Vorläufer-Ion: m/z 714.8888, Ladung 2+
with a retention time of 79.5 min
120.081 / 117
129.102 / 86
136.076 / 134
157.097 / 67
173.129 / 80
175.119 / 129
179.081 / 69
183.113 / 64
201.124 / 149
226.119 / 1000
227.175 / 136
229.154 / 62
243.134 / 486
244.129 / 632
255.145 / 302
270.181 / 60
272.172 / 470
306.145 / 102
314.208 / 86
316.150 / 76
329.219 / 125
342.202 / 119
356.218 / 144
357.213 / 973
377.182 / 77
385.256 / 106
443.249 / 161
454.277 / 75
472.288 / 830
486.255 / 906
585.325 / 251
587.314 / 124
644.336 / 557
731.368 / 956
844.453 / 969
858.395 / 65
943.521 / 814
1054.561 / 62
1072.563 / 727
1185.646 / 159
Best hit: [Carbamyl]-SLLEVLSGDSLPR
Assignment confidence: 99%
PTMs: carbamylation on the N-terminus
Precursor error: +0.7 ppm
Matched intensity: 91%
Backbone bonds with an ion: 11 of 12
Protein match: Plectin (PLEC, Q15149)
Location: 215-227
Residues whose order the peaks leave open: S1-L2
Labelled peaks:
y1	175.12
y2	272.17
y3	385.26
y4	472.29
y5	587.31
y6	644.34
y7	731.37
y8	844.45
y9	943.52
y10	1072.56
y11	1185.65
b2	244.13
b3	357.21
b4	486.26
b5	585.33
y2-NH3	255.15
y4-H2O	454.28
y10-H2O	1054.56
b2-H2O	226.12
a3	329.22
int. LS-CO	173.13
int. LS-H2O	183.11
int. LS	201.12
int. LL	227.18
int. LE	243.13
int. DSL	316.15
int. LEV	342.20
int. LLE	356.22

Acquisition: Derived from Homo sapiens. Sample conditions: clinical group: histologically normal; time: adult; material: monocytes; extract: basic reversed-phase peptide fractionation; method: basic reversed-phase fractionation, LTQ Orbitrap Elite; fraction: 04. Fragmented using HCD.